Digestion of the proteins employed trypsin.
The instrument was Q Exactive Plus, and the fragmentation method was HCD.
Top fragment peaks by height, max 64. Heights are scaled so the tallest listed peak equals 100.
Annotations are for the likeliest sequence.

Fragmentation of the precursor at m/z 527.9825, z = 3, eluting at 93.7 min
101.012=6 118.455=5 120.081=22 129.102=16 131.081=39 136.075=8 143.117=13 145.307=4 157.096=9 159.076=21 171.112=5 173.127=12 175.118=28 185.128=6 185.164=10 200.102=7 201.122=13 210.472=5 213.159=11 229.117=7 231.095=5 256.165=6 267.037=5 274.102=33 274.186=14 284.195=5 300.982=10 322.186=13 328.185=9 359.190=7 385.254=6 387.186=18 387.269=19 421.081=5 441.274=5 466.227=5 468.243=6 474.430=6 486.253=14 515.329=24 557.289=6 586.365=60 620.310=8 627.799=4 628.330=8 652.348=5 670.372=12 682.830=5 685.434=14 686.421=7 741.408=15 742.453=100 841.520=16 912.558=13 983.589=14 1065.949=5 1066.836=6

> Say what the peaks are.
742.453 = y7, 586.365 = y5, 131.081 = a2, 274.102 = b3, 175.118 = y1, 515.329 = y4, 159.076 = b2, 387.269 = y3, 387.186 = b4, 841.520 = y8, 129.102 = int. VG-CO, 741.408 = b8, 486.253 = b5, 983.589 = y10, 685.434 = y6, 274.186 = y2, 201.122 = int. DI-CO, 912.558 = y9, 143.117 = int. AV-CO, 670.372 = b7, 213.159 = int. IV, 185.164 = int. IV-CO, 328.185 = int. DIV, 157.096 = int. VG, 359.190 = a4, 200.102 = int. AQ, 229.117 = int. DI, 256.165 = int. IAA, 468.243 = b5-H2O, 185.128 = int. IA, 284.195 = int. VIA, 171.112 = int. AV

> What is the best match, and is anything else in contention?
- SADIVIAAVGVAQLVR (confidence 0.99)

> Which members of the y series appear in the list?
y1, y2, y3, y4, y5, y6, y7, y8, y9 and y10.

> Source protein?
Uncharacterized protein (AXG93_4225s1080, A0A176WTF6), residues 325 to 340.

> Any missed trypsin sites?
Missed sites: 0.

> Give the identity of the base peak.
m/z 742.453 corresponds to y7, i.e. the last 7 residues (GVAQLVR), charge 1+.